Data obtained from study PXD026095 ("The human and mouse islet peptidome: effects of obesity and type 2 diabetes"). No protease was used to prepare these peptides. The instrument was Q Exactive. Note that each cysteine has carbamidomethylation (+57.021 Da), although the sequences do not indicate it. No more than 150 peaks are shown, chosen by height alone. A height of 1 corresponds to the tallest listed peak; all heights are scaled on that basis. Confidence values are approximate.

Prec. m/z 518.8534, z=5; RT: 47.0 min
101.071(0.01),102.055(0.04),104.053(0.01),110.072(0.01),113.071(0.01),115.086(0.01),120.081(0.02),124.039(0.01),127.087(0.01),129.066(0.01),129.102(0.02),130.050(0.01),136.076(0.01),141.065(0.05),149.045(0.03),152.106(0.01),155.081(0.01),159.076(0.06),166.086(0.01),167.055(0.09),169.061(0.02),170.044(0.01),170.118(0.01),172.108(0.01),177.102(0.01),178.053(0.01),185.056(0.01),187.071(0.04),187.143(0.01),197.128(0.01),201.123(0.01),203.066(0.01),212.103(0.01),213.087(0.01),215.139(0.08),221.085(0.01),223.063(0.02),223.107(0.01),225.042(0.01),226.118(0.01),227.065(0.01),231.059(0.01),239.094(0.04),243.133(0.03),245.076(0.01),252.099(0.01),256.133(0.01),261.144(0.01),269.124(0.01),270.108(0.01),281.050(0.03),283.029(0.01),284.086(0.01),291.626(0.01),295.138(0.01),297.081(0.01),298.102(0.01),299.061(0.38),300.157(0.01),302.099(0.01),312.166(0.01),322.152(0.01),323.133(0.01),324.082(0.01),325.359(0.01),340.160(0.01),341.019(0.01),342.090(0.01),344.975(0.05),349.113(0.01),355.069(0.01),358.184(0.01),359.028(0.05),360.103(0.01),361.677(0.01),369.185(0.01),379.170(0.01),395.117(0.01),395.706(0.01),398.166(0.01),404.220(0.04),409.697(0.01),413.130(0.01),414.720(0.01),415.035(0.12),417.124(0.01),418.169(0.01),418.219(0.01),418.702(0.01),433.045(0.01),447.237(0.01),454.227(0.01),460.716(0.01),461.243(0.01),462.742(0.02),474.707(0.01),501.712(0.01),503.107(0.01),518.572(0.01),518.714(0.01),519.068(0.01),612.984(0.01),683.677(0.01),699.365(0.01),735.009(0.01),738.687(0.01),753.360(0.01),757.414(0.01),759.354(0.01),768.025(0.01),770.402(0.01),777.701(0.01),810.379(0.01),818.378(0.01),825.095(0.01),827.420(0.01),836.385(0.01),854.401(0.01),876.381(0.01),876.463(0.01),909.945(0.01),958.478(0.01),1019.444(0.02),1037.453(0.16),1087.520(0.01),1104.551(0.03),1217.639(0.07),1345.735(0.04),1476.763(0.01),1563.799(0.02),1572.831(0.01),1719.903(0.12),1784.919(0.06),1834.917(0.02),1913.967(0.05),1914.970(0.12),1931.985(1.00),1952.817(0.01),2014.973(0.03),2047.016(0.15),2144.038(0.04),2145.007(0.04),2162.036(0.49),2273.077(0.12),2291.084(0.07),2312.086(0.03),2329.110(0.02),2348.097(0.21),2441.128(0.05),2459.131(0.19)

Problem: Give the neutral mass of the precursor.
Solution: 2589.231 Da, i.e. (m/z − 1.00728) × 5.

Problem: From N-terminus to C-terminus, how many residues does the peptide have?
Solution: The peptide has 22 residues.

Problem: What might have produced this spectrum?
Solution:
- LEGEDDPDRSMKLSFRTRAYGF - secure

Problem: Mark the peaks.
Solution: 102.055 imm E; 104.053 imm M; 120.081 imm F; 136.076 imm Y; 159.076 internal-EG-CO; 166.086 y1; 169.061 internal-EG-H2O; 187.071 internal-EG; 201.123 internal-LS; 203.066 internal-DD-CO; 213.087 internal-DP; 215.139 a2; 223.107 y2; 227.065 internal-ED-H2O; 231.059 internal-DD; 243.133 b2; 245.076 internal-ED; 284.086 internal-GED-H2O; 300.157 b3; 302.099 internal-GED; 342.090 internal-EDD-H2O; 360.103 internal-EDD; 369.185 internal-PDR; 417.124 internal-GEDD; 1087.520 y9-NH3; 1104.551 y9; 1217.639 y10; 1345.735 y11; 1476.763 y12; 1563.799 y13; 1719.903 y14; 1834.917 y15; 1913.967 y16-H2O; 1914.970 y16-NH3; 1931.985 y16; 2047.016 y17; 2144.038 y18-H2O; 2145.007 y18-NH3; 2162.036 y18; 2273.077 y19-H2O; 2291.084 y19; 2348.097 y20; 2459.131 y21-H2O

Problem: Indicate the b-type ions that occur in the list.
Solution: b2 and b3.

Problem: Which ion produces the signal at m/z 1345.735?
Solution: m/z 1345.735 is identified as y11, representing the last 11 residues (KLSFRTRAYGF), charge 1+.

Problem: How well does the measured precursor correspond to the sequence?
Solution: Calculated m/z 518.8529 implies an error of +0.9 ppm.